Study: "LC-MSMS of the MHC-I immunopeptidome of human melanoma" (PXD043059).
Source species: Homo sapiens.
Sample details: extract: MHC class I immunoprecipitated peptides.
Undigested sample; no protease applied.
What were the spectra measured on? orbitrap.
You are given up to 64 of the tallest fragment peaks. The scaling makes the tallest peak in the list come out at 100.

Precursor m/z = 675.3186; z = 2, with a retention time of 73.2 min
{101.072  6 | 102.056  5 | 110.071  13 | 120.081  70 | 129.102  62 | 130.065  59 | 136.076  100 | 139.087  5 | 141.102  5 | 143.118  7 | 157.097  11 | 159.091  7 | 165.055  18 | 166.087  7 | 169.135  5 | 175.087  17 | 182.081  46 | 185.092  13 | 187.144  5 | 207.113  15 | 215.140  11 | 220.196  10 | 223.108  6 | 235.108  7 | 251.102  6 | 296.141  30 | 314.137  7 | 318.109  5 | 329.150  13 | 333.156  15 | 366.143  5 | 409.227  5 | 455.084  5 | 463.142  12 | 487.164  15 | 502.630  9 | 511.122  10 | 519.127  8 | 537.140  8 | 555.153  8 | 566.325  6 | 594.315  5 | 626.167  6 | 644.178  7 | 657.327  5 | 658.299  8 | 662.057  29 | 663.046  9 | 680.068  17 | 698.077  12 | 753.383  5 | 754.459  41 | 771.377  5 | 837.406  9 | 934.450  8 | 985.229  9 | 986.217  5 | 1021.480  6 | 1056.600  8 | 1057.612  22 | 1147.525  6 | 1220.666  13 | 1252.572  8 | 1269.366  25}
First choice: PSESEKLYSFY
ID confidence: confident, 99%
Alternative assignments: -
Chemical formula: C63H88N12O21
Calculated mass: 1348.6187 Da
Share of listed intensity explained: 33%
Cleavages seen: 8 of 10
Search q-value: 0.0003
Protein match: Histone-lysine N-methyltransferase SMYD3 (SMYD3, Q9H7B4)
Residues: 117-127
Observed mass: 1348.623 Da
Fragment matches:
  102.056 Imm-E
  120.081 Imm-F
  136.076 Imm-Y
  157.097 a2
  182.081 y1
  185.092 b2
  314.137 b3
  329.150 y2
  658.299 b6
  753.383 b7-H2O
  771.377 b7
  934.450 b8
  1021.480 b9
  1147.525 y9-H2O
  1252.572 y10